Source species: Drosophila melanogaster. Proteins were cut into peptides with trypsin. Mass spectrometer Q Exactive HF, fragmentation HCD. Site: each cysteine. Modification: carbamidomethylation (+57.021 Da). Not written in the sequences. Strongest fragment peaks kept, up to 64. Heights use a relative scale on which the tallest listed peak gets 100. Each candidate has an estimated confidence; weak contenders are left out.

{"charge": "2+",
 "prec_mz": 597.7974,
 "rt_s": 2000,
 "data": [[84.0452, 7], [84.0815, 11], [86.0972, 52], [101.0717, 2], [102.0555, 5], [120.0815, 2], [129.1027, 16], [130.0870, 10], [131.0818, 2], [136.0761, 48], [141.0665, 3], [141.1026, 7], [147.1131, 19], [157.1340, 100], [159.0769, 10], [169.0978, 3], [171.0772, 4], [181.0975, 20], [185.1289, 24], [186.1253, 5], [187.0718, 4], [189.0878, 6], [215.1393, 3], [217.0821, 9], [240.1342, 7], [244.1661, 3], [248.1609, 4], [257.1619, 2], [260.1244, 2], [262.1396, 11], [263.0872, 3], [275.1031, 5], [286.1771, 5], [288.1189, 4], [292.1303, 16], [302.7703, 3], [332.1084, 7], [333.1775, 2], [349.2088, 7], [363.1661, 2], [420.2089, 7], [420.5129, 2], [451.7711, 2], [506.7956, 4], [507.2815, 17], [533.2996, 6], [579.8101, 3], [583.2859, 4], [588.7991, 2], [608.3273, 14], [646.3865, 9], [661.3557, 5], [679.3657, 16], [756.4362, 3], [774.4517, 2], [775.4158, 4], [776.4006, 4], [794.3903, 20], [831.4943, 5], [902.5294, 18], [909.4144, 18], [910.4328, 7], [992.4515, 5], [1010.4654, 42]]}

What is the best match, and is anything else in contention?
AITDDATSATTK (prob. 99%)

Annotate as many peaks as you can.
157.1340 → a2
86.0972 → immonium L/I
1010.4654 → y10
185.1289 → b2
794.3903 → y8
147.1131 → y1
909.4144 → y9
507.2815 → y5
129.1027 → y1-18
679.3657 → y7
608.3273 → y6
84.0815 → immonium K-17
130.0870 → y1-17
159.0769 → internal SA
217.0821 → internal TD
349.2088 → y3
332.1084 → internal TDD
189.0878 → internal TS
661.3557 → y7-18
286.1771 → b3
992.4515 → y10-18
171.0772 → internal TS-18
248.1609 → y2
288.1189 → internal DAT
187.0718 → internal DA
141.0665 → internal SA-18
215.1393 → internal IT
131.0818 → internal SA-28
260.1244 → internal ATS

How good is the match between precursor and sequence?
Against the calculated m/z of 597.7961, the error is +2.2 ppm.

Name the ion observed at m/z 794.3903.
The annotation at m/z 794.3903 is y8, which stands for the last 8 residues (DATSATTK), charge 1+.

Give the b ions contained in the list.
b2 and b3.